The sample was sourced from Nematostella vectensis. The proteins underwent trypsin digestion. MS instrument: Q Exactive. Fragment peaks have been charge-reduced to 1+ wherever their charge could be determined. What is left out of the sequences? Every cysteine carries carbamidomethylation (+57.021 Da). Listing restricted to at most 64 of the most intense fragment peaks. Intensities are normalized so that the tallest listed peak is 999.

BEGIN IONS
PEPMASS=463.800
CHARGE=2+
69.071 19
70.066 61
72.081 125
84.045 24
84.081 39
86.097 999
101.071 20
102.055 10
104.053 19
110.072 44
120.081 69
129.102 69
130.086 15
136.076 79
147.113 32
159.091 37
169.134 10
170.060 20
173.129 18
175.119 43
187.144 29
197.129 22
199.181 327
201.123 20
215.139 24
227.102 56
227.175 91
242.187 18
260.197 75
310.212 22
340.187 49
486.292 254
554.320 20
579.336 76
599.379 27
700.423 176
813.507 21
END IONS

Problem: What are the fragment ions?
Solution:
mz,ion
70.066,immonium P
84.045,immonium E-H2O
84.081,immonium K-NH3
86.097,immonium L/I
102.055,immonium E
129.102,y1-H2O
130.086,y1-NH3
147.113,y1
187.144,int LT-CO
197.129,int LT-H2O
199.181,a2
215.139,int LT
227.102,int PE
227.175,b2
242.187,y2-H2O
260.197,y2
310.212,b3-H2O
340.187,int LPE
486.292,y4
599.379,y5
700.423,y6
813.507,y7

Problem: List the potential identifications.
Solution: ILTLPELK
Match confidence: confident, 99%